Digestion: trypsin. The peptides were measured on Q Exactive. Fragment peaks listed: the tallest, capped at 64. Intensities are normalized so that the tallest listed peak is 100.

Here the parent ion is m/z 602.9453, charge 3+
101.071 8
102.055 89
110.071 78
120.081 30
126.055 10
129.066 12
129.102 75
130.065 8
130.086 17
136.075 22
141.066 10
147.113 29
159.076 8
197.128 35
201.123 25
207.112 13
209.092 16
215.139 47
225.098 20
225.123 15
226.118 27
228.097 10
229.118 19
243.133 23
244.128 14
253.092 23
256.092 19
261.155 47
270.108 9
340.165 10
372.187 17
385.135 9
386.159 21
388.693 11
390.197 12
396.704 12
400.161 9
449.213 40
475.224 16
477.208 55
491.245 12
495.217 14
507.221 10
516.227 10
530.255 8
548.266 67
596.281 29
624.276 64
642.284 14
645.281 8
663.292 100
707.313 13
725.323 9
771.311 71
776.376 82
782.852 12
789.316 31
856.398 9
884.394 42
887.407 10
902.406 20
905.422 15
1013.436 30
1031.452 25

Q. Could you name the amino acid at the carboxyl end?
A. K, lysine.

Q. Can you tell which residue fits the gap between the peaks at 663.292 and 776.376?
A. Gap of 113.084 observed, consistent with residue mass 113.084 for leucine or isoleucine (L/I).

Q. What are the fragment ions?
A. {"y1 +K": 147.113, "y2 +N": 261.155, "y3 +E": 390.197, "y4 +T": 491.245, "y5 +G": 548.266, "y6 +D": 663.292, "y7 +L": 776.376, "y7^2+": 388.693, "y8 +E": 905.422, "y13^2+": 782.852, "b2 +EI": 243.133, "b4 +DH": 495.217, "b5 +F": 642.284, "b6 +M(+15.99)": 789.316, "b7 +L": 902.406, "b8 +E": 1031.452, "b8^2+": 516.227, "y1-H2O": 129.102, "y1-NH3": 130.086, "y2-NH3": 244.128, "y3-H2O": 372.187, "y5-H2O": 530.255, "y6-H2O": 645.281, "y8-H2O": 887.407, "b2-H2O": 225.123, "b4-H2O": 477.208, "b5-H2O": 624.276, "b6-CH4SO": 725.323, "b6-H2O": 771.311, "b6-H2O^2+": 386.159, "b7-H2O": 884.394, "b8-H2O": 1013.436, "b8-H2O^2+": 507.221, "a1": 102.055, "a2": 215.139, "int GT-H2O": 141.066, "int GT": 159.076, "int ID-CO": 201.123, "int DH-CO": 225.098, "int ID": 229.118, "int DH": 253.092, "int DHF": 400.161, "immonium H": 110.071, "immonium F": 120.081}

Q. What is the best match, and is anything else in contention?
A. EIDHFM(+15.99)LELDGTENK (0.99)